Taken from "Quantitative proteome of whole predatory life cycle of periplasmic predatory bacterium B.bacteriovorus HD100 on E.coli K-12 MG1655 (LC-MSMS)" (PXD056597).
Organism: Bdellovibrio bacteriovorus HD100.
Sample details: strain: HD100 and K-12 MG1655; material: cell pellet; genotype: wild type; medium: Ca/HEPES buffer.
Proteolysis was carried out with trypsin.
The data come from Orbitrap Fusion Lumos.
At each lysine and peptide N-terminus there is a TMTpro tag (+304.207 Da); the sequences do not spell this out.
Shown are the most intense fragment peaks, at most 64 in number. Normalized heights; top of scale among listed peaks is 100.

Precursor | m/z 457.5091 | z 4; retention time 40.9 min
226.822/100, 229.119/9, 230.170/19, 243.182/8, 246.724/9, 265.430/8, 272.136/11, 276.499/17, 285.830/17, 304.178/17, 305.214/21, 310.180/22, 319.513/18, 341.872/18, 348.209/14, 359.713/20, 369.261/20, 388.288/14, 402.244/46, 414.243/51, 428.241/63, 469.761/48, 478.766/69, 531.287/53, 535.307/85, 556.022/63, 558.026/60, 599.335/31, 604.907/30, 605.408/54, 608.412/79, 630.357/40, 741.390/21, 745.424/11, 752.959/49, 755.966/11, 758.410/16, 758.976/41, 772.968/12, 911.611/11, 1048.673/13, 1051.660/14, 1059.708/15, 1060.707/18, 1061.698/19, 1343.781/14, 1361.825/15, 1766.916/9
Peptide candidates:
1) REQHTLQVELNR (prob. 99%)
Elemental formula: C71[13C]7H132N24[15N]2O24
Error: -0.6 ppm
Bond coverage: 7 of 11
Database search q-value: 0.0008
Protein: Putative formiminoglutamase (Bd1603, Q6MMM4)
Precursor neutral mass: 1826.007 Da
Annotation: {"b(6)(2+)": 535.307, "b(5)(2+)": 478.766, "b(4)(2+)": 428.241, "y(4)": 531.287, "b(5)-H2O(2+)": 469.761, "y(3)": 402.244, "y(5)": 630.357, "b(7)(2+)": 599.335, "y(6)-NH3": 741.390, "whole tag": 305.214, "b(3)(2+)": 359.713, "b(5)(3+)": 319.513, "b(4)(3+)": 285.830, "y(6)": 758.410, "y(2)-NH3": 272.136}